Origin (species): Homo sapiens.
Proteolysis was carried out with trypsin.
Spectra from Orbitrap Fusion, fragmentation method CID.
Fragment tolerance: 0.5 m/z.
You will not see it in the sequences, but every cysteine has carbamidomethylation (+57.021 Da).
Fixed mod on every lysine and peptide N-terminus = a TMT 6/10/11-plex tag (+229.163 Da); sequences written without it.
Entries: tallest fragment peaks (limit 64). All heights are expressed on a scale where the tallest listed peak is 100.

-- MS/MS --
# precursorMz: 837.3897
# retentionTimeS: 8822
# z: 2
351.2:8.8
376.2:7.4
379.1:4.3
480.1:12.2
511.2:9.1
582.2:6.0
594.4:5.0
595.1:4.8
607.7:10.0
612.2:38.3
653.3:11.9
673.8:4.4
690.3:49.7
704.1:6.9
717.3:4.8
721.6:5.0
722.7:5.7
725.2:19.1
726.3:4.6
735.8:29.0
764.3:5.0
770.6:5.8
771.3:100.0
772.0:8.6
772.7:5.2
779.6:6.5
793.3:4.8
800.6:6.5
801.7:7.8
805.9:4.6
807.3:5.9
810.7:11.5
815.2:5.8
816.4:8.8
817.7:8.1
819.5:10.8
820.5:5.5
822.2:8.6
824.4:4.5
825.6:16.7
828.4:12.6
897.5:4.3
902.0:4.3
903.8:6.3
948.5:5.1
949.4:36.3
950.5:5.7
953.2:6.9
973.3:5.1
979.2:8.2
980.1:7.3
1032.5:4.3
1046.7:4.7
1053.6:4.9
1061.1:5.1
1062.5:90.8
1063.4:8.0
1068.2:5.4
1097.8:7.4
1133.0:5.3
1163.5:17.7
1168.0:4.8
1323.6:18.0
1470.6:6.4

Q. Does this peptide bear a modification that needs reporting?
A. No, none to report.

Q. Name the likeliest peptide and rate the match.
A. FDENDVITCFAN
Reliability: firm, 99%

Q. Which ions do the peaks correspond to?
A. 351.2 -> y3, 511.2 -> y4, 612.2 -> y5, 725.2 -> y6, 824.4 -> y7, 949.4 -> b6, 1062.5 -> b7, 1163.5 -> b8, 1323.6 -> b9, 1470.6 -> b10, 807.3 -> y7-NH3, 717.3 -> b4-H2O, 822.2 -> a5, 828.4 -> precursor-H2O 2+, 726.3 -> y6 M+1, 950.5 -> b6 M+1, 1063.4 -> b7 M+1

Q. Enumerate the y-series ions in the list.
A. y3, y4, y5, y6 and y7.